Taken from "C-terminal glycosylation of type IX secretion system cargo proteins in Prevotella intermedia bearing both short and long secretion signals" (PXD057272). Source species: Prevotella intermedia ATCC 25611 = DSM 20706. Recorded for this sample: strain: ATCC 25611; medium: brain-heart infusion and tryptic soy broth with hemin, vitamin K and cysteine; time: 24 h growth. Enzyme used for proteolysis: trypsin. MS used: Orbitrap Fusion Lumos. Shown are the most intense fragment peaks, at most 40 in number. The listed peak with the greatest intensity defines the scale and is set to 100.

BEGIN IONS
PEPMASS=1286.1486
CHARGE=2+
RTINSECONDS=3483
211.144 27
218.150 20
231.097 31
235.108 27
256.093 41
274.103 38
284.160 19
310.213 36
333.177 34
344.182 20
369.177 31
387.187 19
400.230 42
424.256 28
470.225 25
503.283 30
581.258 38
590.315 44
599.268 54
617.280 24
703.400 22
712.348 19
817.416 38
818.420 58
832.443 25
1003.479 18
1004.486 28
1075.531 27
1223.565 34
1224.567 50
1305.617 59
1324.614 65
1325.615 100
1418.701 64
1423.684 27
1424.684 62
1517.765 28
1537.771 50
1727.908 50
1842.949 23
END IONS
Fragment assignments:
218.150: y(2)
333.177: y(3)
503.283: y(5)
590.315: y(6)
703.400: y(7)
832.443: y(8)
1075.531: y(10)
1305.617: y(12)
1418.701: y(13)
1517.765: y(14)
1727.908: y(16)
274.103: b(3)
387.187: b(4)
617.280: b(6)
256.093: b(3)-H2O
369.177: b(4)-H2O
470.225: b(5)-H2O
599.268: b(6)-H2O
712.348: b(7)-H2O
211.144: PL internal
231.097: TE internal
310.213: PLV internal
344.182: LTE internal
424.256: NPLV internal
Candidates, best first: {"DASLTEINPLVITEQDELSAVDAK": "confident, 99%"}
Modified residues: none
Molecular formula: C110H183N27O43
Monoisotopic mass: 2570.2963 Da
Share of listed intensity explained: 54%
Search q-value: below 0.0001
Observed mass: 2570.283 Da
Probably mixed in: YAVENNNNLLVTGYADSATGTPQR, 2+, precursor 1284.62. Ions: b(2) 235.108, y(3) 400.230, y(8) 817.416, y(10) 1003.479, y(12) 1223.565, y(13) 1324.614, y(14) 1423.684